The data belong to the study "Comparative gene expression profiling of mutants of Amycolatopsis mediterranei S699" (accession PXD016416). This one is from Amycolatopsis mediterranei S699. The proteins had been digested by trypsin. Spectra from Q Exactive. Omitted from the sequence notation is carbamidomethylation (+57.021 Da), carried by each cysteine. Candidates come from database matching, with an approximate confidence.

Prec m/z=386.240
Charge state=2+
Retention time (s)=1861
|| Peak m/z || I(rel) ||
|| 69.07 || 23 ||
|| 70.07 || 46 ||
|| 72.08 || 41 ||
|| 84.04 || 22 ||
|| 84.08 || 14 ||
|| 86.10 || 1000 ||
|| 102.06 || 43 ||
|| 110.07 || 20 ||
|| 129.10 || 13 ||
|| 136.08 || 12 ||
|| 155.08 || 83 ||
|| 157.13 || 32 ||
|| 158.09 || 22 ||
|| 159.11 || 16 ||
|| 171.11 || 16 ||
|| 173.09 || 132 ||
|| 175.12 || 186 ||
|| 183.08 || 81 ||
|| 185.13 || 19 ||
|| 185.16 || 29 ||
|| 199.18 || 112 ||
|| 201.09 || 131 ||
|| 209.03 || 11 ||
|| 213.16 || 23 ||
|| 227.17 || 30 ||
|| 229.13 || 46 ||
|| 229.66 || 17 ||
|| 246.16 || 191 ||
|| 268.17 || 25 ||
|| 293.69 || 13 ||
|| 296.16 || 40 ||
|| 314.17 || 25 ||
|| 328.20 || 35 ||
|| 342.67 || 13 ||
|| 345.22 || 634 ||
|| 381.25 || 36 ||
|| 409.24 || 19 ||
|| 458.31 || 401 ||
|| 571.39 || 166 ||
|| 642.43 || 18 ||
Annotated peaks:
imm L/I	86.10
y3	345.22
y4	458.31
y2	246.16
y1	175.12
y5	571.39
a2	173.09
b2	201.09
internal LI-CO	199.18
b2-H2O	183.08
y2-NH3	229.13
a1	102.06
imm V	72.08
b3-H2O	296.16
y3-NH3	328.20
internal AL-CO	157.13
internal LI	227.17
internal IV-CO	185.16
b3	314.17
internal IV	213.16
imm E-H2O	84.04
y1-NH3	158.09
b4-H2O	409.24
internal AL	185.13
y6	642.43
y4^2+	229.66
internal VA	171.11
Likeliest peptide: EALIVAR
Estimated confidence: 0.99
Other candidates: none in contention
Mods: none; Formula: C34H62N10O10; Monoisotopic mass: 770.4650 Da; Intensity explained: 92%; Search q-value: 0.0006; Protein match: Protein translocase subunit SecA (secA, A0A9R0UD92); Protein's organism: Amycolatopsis mediterranei; Measured neutral mass: 770.465 Da